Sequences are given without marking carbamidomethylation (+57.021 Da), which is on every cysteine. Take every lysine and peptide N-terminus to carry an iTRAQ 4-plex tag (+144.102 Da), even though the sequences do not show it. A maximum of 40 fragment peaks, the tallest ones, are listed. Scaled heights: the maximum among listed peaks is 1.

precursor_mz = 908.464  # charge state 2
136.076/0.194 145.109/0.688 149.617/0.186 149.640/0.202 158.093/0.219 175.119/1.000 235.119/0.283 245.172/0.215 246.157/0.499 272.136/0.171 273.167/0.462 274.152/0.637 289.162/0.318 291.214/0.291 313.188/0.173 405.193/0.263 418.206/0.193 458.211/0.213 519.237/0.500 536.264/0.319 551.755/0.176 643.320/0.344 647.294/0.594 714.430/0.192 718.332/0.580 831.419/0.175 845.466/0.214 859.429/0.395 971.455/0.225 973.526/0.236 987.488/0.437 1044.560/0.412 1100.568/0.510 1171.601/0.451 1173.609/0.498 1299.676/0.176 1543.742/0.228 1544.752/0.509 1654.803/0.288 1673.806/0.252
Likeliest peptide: QGPTDEAQMAAAAALAR
Probability correct: 99%
Modifications: only the fixed ones; Calculated mass: 1814.9067 Da; Bond coverage: 8 of 16; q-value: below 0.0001; Protein match: UBX domain-containing protein 6 (Ubxn6, Q99PL6); Position in protein: 46-62; Observed mass: 1814.913 Da; Order not fixed by the main ion series: G2-D5, A10-L15
Fragment annotation:
- intact tag, 145.109
- y1-NH3, 158.093
- y1, 175.119
- a1, 245.172
- y2, 246.157
- b1, 273.167
- b5, 643.320
- y8, 714.430
- y9, 845.466
- b8, 971.455
- y10, 973.526
- y11, 1044.560
- y12, 1173.609
- y16, 1543.742

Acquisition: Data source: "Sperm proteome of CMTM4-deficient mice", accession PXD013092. The sample material stems from Mus musculus. Experimental condition: material: sperm; itraq mix: Cmtm4 knockout and wild type. The peptides come from proteins digested with trypsin. The mass spectrometer was Q Exactive.